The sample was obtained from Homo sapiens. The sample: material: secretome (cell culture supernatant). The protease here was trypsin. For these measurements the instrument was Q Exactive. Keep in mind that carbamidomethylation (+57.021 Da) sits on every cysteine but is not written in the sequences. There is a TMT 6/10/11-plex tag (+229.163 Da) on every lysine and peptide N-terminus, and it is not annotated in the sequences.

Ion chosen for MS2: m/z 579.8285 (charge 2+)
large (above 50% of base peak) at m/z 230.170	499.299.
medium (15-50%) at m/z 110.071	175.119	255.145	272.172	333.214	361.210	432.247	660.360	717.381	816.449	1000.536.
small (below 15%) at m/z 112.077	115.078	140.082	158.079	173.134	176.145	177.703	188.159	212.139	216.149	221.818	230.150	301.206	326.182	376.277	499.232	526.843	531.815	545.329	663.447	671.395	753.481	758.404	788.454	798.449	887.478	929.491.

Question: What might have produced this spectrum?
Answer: MAIDGVAPR [99%]

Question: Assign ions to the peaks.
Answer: 175.119 -> y1, 230.170 -> tag ion, 255.145 -> y2-NH3, 272.172 -> y2, 326.182 -> y3-NH3, 333.214 -> a1, 361.210 -> b1, 432.247 -> b2, 499.299 -> y5, 545.329 -> b3, 660.360 -> b4, 717.381 -> b5, 788.454 -> a6, 798.449 -> y8, 816.449 -> b6, 887.478 -> b7

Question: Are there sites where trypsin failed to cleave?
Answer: The peptide contains none.

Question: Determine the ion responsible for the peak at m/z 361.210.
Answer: The identity of the m/z 361.210 peak is b1: the first residue (M), charge 1+.